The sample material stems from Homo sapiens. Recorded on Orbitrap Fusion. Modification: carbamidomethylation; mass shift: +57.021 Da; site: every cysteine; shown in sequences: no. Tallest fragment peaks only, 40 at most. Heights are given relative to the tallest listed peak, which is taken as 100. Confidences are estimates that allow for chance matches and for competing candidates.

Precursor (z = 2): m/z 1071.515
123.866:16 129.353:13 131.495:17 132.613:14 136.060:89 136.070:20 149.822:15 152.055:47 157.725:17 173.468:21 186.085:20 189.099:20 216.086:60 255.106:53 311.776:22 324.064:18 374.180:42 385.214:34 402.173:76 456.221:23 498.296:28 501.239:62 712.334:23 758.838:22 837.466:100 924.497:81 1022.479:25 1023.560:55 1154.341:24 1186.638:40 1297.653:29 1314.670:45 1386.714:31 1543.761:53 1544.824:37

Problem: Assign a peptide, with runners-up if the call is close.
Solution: ANS[Phospho]FVGTAQYVSPELLTEK[Label:13C(6)15N(2)]
Confidence: 99%

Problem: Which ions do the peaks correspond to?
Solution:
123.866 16 ?
129.353 13 ?
131.495 17 ?
132.613 14 ?
136.060 89 ?
136.070 20 ?
149.822 15 ?
152.055 47 ?
157.725 17 ?
173.468 21 ?
186.085 20 b2
189.099 20 ?
216.086 60 ?
255.106 53 b3-98
311.776 22 ?
324.064 18 ?
374.180 42 ?
385.214 34 y3
402.173 76 b4-98
456.221 23 ?
498.296 28 y4
501.239 62 b5-98
712.334 23 ?
758.838 22 ?
837.466 100 y7
924.497 81 y8
1022.479 25 p-98(2+)
1023.560 55 y9
1154.341 24 ?
1186.638 40 y10
1297.653 29 y11-17
1314.670 45 y11
1386.714 31 ?
1543.761 53 y14
1544.824 37 ?

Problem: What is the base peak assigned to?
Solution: Assignment for m/z 837.466: y7, i.e. the last 7 residues (PELLTEK), charge 1+.

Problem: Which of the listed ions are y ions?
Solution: y3, y4, y7, y8, y9, y10, y11 and y14.

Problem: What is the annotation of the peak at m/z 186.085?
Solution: m/z 186.085 is due to b2, that is, the first 2 residues (AN), charge 1+.

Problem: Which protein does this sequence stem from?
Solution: 3-phosphoinositide-dependent protein kinase 1 (PDPK1, O15530), residues 239 to 257 (not unique: other genes encoding it, 1).